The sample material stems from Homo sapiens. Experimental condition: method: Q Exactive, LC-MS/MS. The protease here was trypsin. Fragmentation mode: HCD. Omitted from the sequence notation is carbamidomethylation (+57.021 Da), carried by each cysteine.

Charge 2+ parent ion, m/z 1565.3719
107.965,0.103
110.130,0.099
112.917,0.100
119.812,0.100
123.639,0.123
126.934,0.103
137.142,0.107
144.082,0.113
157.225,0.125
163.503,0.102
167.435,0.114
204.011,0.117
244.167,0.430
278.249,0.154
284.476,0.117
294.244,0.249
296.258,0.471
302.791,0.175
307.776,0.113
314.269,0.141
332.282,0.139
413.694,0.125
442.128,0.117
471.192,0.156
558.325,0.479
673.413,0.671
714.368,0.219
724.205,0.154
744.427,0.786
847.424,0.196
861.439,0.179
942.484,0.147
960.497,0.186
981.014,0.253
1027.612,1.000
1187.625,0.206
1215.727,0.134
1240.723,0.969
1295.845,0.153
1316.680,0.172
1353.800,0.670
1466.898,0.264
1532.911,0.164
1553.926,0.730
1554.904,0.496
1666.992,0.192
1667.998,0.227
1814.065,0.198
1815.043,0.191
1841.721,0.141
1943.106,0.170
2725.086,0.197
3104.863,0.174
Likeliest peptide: IEGLTAEFVNLEFLSLINVGLISVSNLPK - confident
Modifications: none
Error: -2.6 ppm
Bonds covered: 14 of 28
Species: Homo sapiens
Measured neutral mass: 3128.729 Da
Order taken from the database: I1-E7, N10-L11, N18-V19, G20-I22, S23-V24, S25-L27, P28-K29
Ions assigned: y10 1027.61 | y12 1240.72 | y7 744.43 | y15 1553.93 | y13 1353.80 | y5 558.33 | y2 244.17 | y14 1466.90 | y16 13C 1668.00 | b7 714.37 | b11 1187.63 | y17 1814.07 | y16 1666.99 | b9 960.50 | b8 861.44 | b12 1316.68 | y18 1943.11 | b9-H2O 942.48